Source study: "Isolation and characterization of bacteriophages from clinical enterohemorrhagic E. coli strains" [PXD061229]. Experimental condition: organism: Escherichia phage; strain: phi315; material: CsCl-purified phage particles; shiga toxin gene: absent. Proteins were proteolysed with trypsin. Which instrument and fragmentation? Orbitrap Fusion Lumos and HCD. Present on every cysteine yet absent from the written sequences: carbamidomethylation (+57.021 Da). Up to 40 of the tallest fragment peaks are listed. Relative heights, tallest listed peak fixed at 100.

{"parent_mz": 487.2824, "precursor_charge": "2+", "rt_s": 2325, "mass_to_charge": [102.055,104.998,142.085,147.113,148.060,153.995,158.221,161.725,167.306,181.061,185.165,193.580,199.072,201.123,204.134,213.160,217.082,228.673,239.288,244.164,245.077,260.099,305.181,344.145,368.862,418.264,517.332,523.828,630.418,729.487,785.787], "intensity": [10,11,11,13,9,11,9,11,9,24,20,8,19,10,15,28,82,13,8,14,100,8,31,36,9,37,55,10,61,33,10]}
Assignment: DEVIVLTGK
Chance of being right: 99%
Mods: none; Chemical formula: C43H76N10O15; Theoretical neutral mass: 972.5492 Da; Mass error: +1.1 ppm; Backbone bonds with an ion: 7 of 8; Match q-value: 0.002; Cleavage: one end was not made by the enzyme; Residues the ladder does not order: D1-E2
Assigned peaks:
ion	m/z
y1	147.113
y2	204.134
y3	305.181
y4	418.264
y5	517.332
y6	630.418
y7	729.487
b2	245.077
b3	344.145
y4-NH3 2+	201.123
a2	217.082
internal VI-CO	185.165
internal VI	213.160
imm. E	102.055